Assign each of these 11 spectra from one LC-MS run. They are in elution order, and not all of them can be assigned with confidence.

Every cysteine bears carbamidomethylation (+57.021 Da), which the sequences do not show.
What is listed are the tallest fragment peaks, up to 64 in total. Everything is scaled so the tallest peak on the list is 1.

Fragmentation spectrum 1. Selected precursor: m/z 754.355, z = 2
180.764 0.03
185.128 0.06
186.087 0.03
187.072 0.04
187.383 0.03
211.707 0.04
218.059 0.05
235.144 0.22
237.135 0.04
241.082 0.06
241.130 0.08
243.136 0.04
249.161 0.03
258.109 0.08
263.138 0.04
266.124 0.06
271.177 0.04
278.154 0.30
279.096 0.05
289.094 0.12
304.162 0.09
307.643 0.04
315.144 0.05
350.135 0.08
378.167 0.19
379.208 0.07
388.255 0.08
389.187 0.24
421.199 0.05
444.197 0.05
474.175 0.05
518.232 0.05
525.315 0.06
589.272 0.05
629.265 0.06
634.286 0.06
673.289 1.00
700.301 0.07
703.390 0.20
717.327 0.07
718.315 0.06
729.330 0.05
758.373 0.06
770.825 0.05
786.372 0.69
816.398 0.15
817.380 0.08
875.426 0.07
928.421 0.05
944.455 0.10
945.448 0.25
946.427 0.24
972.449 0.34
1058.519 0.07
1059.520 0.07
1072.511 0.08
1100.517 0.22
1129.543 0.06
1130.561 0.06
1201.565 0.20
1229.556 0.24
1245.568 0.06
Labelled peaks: 304.162: y2 +ER | 589.272: y5 +NGN | 718.315: y6 +Q(deam) | 817.380: y7 +V | 946.427: y8 +E | 1059.520: y9 +L | 1130.561: y10 +A | 1245.568: y11 +D | 263.138: b2 +VY | 378.167: b3 +D | 700.301: y6-H2O | 928.421: y8-H2O | 1072.511: b10-H2O | 235.144: a2
Proposed sequence: VYDALEVQ(deam)NGNER
Posterior probability: 0.60
Next best: VYDALEVQN(deam)GNER, probability 0.20; VYDALEVQNGN(deam)ER, probability 0.05

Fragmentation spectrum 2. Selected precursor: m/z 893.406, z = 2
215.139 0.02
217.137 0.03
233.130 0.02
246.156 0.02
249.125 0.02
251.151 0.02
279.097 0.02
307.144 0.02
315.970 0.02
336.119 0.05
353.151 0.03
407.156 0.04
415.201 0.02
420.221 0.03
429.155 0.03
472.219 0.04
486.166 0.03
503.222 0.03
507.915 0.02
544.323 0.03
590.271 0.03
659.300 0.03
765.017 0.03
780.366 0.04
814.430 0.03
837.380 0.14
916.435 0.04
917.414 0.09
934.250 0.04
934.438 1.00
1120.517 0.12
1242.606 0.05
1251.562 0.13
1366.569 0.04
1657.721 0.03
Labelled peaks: 780.366: y8 | 837.380: y9 +G | 934.438: y10 +P | 1120.517: y11 +W | 1251.562: y12 +M | 1366.569: y13 +D | 1657.721: y16 +AGY | 420.221: b4 | 503.222: y6-NH3 | 916.435: y10-H2O | 917.414: y10-NH3 | 279.097: internal-YD | 336.119: internal-GYD | 407.156: internal-AGYD | 415.201: internal-PGPY | 472.219: internal-PGPYG
Proposed sequence: KAGYDMWPGPYGSGGSR
Posterior probability: 0.90
Next best: n/a
Mods: none | Cleavages seen: 7 of 16 | Stretches of unproven order: A2-Y4, P10-R17

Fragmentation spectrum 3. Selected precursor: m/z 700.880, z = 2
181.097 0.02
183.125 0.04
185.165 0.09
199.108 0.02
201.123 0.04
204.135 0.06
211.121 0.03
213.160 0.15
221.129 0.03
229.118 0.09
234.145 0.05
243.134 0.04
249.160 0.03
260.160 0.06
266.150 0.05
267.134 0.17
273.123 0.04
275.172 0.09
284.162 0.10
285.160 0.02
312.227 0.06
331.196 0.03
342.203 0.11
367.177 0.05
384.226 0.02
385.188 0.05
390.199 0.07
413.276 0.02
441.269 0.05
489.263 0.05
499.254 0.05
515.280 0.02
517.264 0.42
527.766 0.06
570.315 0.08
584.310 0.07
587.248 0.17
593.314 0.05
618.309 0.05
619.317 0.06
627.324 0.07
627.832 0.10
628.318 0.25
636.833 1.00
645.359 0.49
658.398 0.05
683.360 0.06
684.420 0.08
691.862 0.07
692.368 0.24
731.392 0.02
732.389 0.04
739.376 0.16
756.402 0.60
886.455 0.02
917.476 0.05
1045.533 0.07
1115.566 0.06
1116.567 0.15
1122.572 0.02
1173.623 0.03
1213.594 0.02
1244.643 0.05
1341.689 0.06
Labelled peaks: no ion series assigned
Proposed sequence: none found

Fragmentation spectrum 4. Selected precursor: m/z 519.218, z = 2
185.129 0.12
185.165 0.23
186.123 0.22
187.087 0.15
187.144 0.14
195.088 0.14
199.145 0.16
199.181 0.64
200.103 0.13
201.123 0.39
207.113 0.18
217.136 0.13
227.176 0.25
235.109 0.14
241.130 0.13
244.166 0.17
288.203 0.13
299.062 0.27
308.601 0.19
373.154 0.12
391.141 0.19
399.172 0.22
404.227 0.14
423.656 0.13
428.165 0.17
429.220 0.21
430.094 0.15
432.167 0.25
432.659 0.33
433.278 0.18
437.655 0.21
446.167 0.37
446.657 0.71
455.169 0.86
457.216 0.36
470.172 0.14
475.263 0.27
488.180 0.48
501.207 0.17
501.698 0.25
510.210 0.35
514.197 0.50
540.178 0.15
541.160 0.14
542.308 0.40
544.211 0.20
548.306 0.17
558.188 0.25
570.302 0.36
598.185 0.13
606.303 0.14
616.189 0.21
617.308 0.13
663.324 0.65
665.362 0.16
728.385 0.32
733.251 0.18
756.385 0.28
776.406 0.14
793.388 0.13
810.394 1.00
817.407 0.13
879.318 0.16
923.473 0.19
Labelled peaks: no ion series assigned
Proposed sequence: unknown

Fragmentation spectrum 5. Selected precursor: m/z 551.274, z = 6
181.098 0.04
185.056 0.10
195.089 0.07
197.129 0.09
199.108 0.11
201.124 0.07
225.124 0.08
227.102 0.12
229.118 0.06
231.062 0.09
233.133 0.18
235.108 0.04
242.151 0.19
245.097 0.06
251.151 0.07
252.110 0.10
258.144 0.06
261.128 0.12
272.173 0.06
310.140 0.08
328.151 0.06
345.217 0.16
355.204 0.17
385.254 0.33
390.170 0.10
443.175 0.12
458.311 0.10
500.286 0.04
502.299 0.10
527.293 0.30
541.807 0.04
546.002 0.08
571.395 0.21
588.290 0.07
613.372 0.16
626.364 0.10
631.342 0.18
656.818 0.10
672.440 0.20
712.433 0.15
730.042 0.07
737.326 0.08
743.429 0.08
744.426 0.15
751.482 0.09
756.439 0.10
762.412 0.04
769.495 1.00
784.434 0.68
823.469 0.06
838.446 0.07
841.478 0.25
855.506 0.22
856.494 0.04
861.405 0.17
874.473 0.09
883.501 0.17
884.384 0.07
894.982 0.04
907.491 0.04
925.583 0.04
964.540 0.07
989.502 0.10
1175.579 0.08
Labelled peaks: 861.405: y7 | 989.502: y8 +K | 1175.579: y10 +GE | 588.290: y10++ | 656.818: y11++ +H | 838.446: y14++ +HLL | 894.982: y15++ +L | 242.151: b2 +IQ | 258.144: y2-H2O | 225.124: b2-NH3
Proposed sequence: IQPETDDDSIGGHFLHLLHGEKPSQSWEK at M+2
Posterior probability: 0.90
Next best: n/a
Mods: none | Cleavages seen: 7 of 28 | Stretches of unproven order: I1-Q2, P3-F14, H16-L18, G20-E21, P23-K29

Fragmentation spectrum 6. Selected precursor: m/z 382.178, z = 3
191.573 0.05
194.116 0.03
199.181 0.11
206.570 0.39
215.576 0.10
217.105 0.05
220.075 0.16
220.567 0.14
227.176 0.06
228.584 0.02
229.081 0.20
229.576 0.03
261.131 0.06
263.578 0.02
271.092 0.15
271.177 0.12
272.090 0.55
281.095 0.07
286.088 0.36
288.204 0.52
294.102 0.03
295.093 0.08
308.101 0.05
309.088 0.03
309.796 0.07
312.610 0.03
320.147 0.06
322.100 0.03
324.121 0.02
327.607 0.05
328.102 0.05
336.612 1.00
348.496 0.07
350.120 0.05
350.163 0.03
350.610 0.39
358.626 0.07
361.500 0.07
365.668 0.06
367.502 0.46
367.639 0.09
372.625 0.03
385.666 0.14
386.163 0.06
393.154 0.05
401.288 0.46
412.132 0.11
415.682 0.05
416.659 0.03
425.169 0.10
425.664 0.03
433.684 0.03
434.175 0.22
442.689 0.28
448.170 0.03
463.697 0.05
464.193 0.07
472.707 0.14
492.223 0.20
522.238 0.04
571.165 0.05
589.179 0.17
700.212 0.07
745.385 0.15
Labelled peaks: 288.204: y2 +IR | 401.288: y3 +L | 350.163: y5++ +ME(ca) | 415.682: y6++ +M | 472.707: y7++ +N | 522.238: y8++ +V | 348.496: y8+++ | 271.177: y2-NH3 | 463.697: y7-H2O++ | 464.193: y7-NH3++
Proposed sequence: TVNMMELIR with a calcium ion in place of two protons (+37.947 Da); the site is not settled
Posterior probability: 0.90
Next best: n/a

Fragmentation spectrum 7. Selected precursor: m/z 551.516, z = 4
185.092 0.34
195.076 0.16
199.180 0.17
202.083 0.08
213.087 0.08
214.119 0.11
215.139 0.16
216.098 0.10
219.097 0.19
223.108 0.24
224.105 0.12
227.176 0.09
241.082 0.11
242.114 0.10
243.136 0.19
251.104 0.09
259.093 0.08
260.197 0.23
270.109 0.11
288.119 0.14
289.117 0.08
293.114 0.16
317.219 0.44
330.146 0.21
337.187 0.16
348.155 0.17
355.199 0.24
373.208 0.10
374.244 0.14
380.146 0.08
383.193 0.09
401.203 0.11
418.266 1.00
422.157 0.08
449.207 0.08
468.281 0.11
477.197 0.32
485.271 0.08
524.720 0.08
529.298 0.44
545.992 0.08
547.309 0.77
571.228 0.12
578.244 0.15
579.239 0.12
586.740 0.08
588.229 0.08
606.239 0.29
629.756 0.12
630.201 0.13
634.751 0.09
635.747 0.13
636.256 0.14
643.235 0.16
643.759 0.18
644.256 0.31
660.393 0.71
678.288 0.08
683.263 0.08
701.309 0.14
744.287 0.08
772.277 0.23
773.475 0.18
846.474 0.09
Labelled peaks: 260.197: y2 +IK | 317.219: y3 +G | 418.266: y4 +T | 547.309: y5 +E | 660.393: y6 +L | 773.475: y7 +L | 643.235: b6 | 772.277: b7 +E | 529.298: y5-H2O | 270.109: internal-ETG-H2O | 288.119: internal-ETG | 289.117: internal-SNS | 330.146: internal-PSY-H2O | 348.155: internal-PSY | 401.203: internal-LETG | 630.201: internal-PSYE(al)E
Proposed sequence: AAPSYEELSNSQELLETGIK with an aluminium ion in place of three protons (+23.958 Da); the site is not settled
Posterior probability: 0.40
Next best: n/a

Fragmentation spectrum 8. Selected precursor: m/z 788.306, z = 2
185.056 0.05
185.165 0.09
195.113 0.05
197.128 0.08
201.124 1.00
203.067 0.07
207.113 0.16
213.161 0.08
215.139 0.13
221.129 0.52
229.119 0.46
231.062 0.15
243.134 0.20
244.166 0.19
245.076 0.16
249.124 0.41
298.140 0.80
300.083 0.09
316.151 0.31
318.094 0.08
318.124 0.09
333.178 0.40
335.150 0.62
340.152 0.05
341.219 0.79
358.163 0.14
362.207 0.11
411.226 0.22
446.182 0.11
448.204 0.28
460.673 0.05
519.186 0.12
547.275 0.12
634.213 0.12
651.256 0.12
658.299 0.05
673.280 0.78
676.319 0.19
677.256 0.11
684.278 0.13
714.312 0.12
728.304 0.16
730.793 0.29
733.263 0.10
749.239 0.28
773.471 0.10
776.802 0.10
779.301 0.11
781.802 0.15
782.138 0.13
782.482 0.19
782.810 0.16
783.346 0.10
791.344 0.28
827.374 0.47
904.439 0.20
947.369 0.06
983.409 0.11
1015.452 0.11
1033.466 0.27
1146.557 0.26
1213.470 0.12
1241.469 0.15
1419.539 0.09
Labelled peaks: 335.150: y2 +CR | 728.304: y5 +YTE | 827.374: y6 +V | 673.280: y10++ | 730.793: y11++ +D | 231.062: b2 +DD | 318.094: b3 +S | 749.239: b6 +FFD(na) | 1241.469: b10 | 318.124: y2-NH3 | 446.182: y3-H2O | 300.083: b3-H2O | 203.067: a2 | 1213.470: a10 | 779.301: prec-H2O++ | 519.186: internal-SFFD(na)
Proposed sequence: DDSFFDVYTECR + a sodium ion in place of a proton (+21.982 Da) (site open)
Posterior probability: 0.90
Next best: n/a

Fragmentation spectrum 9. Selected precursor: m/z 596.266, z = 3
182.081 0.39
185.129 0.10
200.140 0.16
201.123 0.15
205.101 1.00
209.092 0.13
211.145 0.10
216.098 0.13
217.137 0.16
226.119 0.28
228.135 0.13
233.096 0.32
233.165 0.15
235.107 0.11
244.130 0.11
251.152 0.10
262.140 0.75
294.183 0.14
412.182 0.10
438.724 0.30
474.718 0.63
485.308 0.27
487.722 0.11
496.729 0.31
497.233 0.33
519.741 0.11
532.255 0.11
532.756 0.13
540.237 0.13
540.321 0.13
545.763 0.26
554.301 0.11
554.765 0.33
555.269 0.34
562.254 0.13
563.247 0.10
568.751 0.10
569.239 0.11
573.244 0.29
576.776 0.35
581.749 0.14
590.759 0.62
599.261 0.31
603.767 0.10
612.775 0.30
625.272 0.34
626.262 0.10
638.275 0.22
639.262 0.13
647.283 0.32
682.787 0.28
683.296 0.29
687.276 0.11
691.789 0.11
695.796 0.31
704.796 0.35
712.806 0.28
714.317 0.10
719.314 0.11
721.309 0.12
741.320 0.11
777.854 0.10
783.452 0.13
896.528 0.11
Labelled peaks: 262.140: y2 +DK | 563.247: y4 +WD | 721.309: y11++ | 777.854: y12++ +L | 233.096: b2 +TM | 612.775: b10++ | 244.130: y2-H2O | 581.749: y9-H2O++ | 639.262: y10-NH3++ | 603.767: b10-H2O++ | 205.101: a2
Proposed sequence: TMLFNIHTLDWDDK, carrying a calcium ion in place of two protons (+37.947 Da) at an undetermined site
Posterior probability: 0.40
Next best: n/a

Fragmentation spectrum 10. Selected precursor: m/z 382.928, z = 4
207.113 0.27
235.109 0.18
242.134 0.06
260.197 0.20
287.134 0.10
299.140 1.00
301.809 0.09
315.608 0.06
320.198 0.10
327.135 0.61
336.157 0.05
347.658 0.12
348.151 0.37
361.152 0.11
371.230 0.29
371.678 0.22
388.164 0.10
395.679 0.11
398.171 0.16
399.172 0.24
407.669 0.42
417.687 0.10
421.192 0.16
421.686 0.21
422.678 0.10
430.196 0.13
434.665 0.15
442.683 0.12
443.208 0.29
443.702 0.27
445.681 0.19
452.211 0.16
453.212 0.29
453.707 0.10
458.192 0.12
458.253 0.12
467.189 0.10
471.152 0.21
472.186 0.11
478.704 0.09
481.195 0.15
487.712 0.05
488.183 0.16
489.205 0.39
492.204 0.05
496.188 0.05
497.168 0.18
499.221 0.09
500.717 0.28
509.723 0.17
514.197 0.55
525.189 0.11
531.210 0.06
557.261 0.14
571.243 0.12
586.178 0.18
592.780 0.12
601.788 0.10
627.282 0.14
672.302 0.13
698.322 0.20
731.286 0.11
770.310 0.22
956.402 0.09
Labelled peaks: 260.197: y2 +IK | 452.211: y7++ | 509.723: y8++ +D | 601.788: y10++ +AI | 327.135: b2 +YY | 398.171: b3 +A | 371.230: y3-H2O | 525.189: y4-NH3 | 443.208: y7-H2O++ | 443.702: y7-NH3++ | 500.717: y8-H2O++ | 557.261: y9-H2O++ | 592.780: y10-H2O++ | 299.140: a2
Proposed sequence: YYAIDFTLDEIK and a calcium ion in place of two protons (+37.947 Da), position not fixed by the fragments
Posterior probability: 0.40
Next best: n/a

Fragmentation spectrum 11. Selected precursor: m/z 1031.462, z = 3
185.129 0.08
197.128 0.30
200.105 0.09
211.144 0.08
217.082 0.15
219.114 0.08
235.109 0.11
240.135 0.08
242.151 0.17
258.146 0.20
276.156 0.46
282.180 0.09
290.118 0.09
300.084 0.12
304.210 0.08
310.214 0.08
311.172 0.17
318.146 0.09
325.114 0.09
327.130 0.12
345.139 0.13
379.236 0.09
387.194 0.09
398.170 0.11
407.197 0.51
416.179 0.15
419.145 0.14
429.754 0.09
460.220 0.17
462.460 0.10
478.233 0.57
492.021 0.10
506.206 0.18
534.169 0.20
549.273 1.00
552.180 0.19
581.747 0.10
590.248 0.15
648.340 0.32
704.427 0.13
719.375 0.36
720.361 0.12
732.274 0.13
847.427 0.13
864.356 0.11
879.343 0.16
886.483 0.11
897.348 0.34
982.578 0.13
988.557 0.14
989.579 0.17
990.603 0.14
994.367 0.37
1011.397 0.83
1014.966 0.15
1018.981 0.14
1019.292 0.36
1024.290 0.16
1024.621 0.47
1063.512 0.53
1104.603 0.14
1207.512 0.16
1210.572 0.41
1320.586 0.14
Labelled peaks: 276.156: y2 +EK | 407.197: y3 +M | 478.233: y4 +A | 549.273: y5 +A | 648.340: y6 +V | 719.375: y7 +A | 847.427: y8 +Q | 1063.512: y10 +SE | 1210.572: y11 +F | 290.118: b3 +MGT | 552.180: b5 +M(ox)D | 897.348: b8 +PTF | 1011.397: b9 +N | 1207.512: b11 +PV | 1320.586: b12 +I | 258.146: y2-H2O | 460.220: y4-H2O | 419.145: b4-H2O | 534.169: b5-H2O | 732.274: b7-H2O | 879.343: b8-H2O | 994.367: b9-NH3 | 197.128: internal-PV | 200.105: internal-QA | 217.082: internal-TD | 219.114: internal-AF | 235.109: internal-FS | 242.151: internal-AVA | 310.214: internal-PVI | 311.172: internal-NPV | 327.130: internal-SEQ-H2O | 345.139: internal-SEQ | 416.179: internal-SEQA
Proposed sequence: MGTM(ox)DPTFNPVITDDSAAFSEQAVAAMEK at M+2
Posterior probability: 0.75
Next best: M(ox)GTMDPTFNPVITDDSAAFSEQAVAAMEK at M+2, probability 0.25

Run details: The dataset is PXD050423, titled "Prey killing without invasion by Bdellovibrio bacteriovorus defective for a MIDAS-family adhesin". Experimental condition: organism: Escherichia coli prey with Bdellovibrio bacteriovorus predator; strain: B. bacteriovorus HD100 Δbd0875 on E. coli S17-1; material: empty bdelloplasts enriched by Percoll gradient; genotype: predator deletion of bd0875 (MIDAS adhesin). The proteins were cleaved with trypsin. The mass spectrometer used was Q Exactive, with HCD as the fragmentation method.